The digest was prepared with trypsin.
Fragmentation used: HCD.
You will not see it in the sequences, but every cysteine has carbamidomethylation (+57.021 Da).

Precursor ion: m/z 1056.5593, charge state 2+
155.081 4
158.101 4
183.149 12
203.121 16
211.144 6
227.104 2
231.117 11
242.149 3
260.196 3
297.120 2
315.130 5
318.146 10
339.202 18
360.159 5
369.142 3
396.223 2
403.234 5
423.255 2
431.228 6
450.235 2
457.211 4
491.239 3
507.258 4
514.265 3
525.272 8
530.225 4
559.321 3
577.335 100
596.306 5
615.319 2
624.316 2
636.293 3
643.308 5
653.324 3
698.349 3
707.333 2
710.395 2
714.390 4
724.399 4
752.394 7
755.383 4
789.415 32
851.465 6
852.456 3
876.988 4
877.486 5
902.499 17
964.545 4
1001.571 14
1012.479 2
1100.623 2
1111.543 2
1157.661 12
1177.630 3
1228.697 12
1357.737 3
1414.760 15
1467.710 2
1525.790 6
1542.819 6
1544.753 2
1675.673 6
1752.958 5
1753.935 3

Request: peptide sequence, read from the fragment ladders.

From precursor m/z 1056.5593 and charge 2+, the neutral mass comes to 2111.104 Da.

y ladder, starting at 19.018 for water plus a proton, read from the C-terminus:
y2 260.196: +241.178 = maybe K + L/I; order not shown
y3 423.255: +163.059 = Y
y5 577.335: +154.080 = maybe G + P; order not shown
y7 789.415: +212.080 = maybe D + P; order not shown
y8 902.499: +113.084 = L/I
y9 1001.571: +99.072 = V
y? 1157.661: +156.090 = maybe R, or G + V; order not shown
y? 1228.697: +71.036 = A
y? 1357.737: +129.040 = E
y? 1414.760: +57.023 = G
y? 1542.819: +128.059 = Q
y? 1752.958: +210.139 = maybe L/I + P; order not shown
Remainder from the last y ion to MH+: 359.15 = a stretch of undetermined residues

Here is the b series, read from the N-terminus and starting from a proton (1.007):
b2 231.117: +230.110 = maybe E + T, or M + V; order not shown
b3 360.159: +129.042 = E
b4 457.211: +97.052 = P
b6 698.349: +241.138 = maybe L/I + Q; order not shown
b7 755.383: +57.034 = G
b? 1012.479: +257.096 = maybe C(+57.02) + P, or E + Q; order not shown
b? 1111.543: +99.064 = V

From b 457.211, y 1542.819 and the neutral mass: 113.09 = L/I
From b 1012.479, y 1157.661 and the neutral mass: 57.02 = G

Partial sequence: {230.110}EPLQGEAGVVL{212.080}{154.080}Y{241.178}. Leu and Ile weigh the same, so both are written L.

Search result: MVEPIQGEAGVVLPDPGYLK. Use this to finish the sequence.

Gap 230.110 -> MV (230.109)
Gap 212.080 -> PD (212.080)
Gap 154.080 -> PG (154.074)
Gap 241.178 -> LK (241.179)
Calculated mass 2111.097 Da; observed 2111.104 Da.

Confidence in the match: 99%
Annotation: 155.081 [int. PG]; 183.149 [int. PI-CO]; 203.121 [a2+]; 211.144 [int. PI]; 227.104 [int. EP]; 231.117 [b2+]; 242.149 [int. IQ]; 260.196 [y2+]; 297.120 [int. QGE-H2O]; 315.130 [int. QGE]; 318.146 [int. PGY]; 339.202 [int. PIQ]; 360.159 [b3+]; 396.223 [int. PIQG]; 423.255 [y3+]; 431.228 [int. PGYL]; 457.211 [b4+]; 530.225 [int. PDPGY]; 577.335 [y5+]; 596.306 [int. PIQGEA]; 643.308 [int. PDPGYL]; 698.349 [b6+]; 755.383 [b7+]; 789.415 [y7+]; 876.988 [y17++]; 877.486 [y17++ isotope]; 902.499 [y8+]; 1001.571 [y9+]; 1012.479 [b10+]; 1111.543 [b11+]; 1157.661 [y11+]; 1228.697 [y12+]; 1357.737 [y13+]; 1414.760 [y14+]; 1525.790 [y15-NH3+]; 1542.819 [y15+]; 1752.958 [y17+]